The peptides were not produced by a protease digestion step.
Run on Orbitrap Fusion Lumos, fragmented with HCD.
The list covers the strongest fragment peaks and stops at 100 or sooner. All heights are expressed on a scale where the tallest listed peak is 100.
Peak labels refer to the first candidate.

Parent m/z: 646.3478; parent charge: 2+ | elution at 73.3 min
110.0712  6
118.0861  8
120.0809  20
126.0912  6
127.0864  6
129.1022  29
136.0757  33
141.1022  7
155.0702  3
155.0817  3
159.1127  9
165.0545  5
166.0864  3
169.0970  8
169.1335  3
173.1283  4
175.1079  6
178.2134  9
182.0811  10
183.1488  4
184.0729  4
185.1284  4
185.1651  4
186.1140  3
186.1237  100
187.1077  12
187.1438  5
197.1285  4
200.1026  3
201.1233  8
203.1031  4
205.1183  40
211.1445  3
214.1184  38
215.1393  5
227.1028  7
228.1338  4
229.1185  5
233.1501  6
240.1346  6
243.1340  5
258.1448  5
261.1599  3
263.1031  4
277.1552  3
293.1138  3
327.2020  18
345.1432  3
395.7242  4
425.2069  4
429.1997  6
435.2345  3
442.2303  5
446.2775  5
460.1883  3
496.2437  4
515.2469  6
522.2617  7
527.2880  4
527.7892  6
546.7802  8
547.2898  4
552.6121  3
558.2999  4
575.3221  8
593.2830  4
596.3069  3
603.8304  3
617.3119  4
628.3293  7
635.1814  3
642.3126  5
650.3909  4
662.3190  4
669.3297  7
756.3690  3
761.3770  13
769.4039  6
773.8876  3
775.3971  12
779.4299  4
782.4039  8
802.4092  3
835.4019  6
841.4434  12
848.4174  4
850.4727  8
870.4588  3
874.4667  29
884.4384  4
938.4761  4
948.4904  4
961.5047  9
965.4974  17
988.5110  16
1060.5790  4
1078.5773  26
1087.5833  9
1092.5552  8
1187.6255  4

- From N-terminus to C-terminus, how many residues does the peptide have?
  Residue count: 12.

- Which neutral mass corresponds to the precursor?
  1290.681 Da. Working: subtract the proton mass 1.00728 from the m/z, then multiply by 2.

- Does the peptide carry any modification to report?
  No modification to report.

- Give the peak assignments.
  - y1, 118.0861
- y2, 205.1183
- y6, 650.3909
- y7, 779.4299
- y8, 850.4727
- y9, 965.4974
- y10, 1078.5773
- b2, 214.1184
- b3, 327.2020
- b4, 442.2303
- b6, 642.3126
- b8, 841.4434
- b9, 988.5110
- b10, 1087.5833
- y2-H2O, 187.1077
- y10-H2O, 1060.5790
- b4-NH3, 425.2069
- b5-NH3, 496.2437
- a2, 186.1237
- int(LD-CO), 201.1233
- int(LD), 229.1185
- int(EK-H2O), 240.1346
- int(EK), 258.1448
- int(LDAE), 429.1997
- int(KAFV), 446.2775
- imm F, 120.0809

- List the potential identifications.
  NVLDAEKAFVSV (confidence 99%)

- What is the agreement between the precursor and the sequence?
  Taking 646.3483 as the calculated m/z, the error equals -0.7 ppm.

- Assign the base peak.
  m/z 186.1237 is due to a2, that is, the first 2 residues (NV), charge 1+, minus CO.

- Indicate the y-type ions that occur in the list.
  y1, y2, y6, y7, y8, y9 and y10.